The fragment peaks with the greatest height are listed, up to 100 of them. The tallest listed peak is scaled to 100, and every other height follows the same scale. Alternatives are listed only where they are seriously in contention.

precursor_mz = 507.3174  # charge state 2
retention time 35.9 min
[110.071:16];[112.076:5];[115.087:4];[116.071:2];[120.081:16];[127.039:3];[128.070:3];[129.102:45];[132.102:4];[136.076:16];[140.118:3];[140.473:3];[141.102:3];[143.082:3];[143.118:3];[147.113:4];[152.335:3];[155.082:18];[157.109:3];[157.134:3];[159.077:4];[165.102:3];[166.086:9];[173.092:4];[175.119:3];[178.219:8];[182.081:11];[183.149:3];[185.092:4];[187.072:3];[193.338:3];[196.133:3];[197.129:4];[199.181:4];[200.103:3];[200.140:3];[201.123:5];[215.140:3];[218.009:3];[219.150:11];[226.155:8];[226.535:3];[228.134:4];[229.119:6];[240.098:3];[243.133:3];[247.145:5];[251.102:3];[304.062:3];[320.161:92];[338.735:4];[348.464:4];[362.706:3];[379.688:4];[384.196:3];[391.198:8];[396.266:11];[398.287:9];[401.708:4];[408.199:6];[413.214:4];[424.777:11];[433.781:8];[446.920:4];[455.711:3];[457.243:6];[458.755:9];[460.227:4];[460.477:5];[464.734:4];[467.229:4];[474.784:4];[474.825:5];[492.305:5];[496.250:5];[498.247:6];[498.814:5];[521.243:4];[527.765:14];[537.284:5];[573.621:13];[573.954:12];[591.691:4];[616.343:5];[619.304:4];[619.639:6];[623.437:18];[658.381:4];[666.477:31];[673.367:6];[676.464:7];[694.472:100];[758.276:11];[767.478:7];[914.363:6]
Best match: RKIPKAPGF
Confidence: 99%
Formula: C48H80N14O10
Calculated mass: 1012.6182 Da
Mass error: +2.0 ppm
Bond coverage: 5 of 8
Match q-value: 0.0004
Protein: Fructosamine-3-kinase (FN3K, Q9H479)
Location: 265-273
Protein's organism: Homo sapiens
Precursor neutral mass: 1012.620 Da
Residues whose order the peaks leave open: R1-I3, P4-K5
Peak annotations:
mz,ion
120.081,F immonium
166.086,y1
320.161,y3
338.735,b6-H2O++
391.198,y4
396.266,b7++
398.287,b3
424.777,b8++
616.343,y6
623.437,b5
666.477,a6
676.464,b6-H2O
694.472,b6

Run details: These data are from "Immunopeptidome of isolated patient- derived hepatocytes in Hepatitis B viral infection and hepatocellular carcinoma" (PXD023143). Species of origin: Homo sapiens. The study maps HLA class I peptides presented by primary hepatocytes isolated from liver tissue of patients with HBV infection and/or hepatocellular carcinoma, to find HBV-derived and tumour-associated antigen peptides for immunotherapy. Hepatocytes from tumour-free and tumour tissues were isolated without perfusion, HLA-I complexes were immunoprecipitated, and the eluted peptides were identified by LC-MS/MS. Digestion enzyme: none used. The measurements used Orbitrap Fusion Lumos as the mass spectrometer and HCD for fragmentation.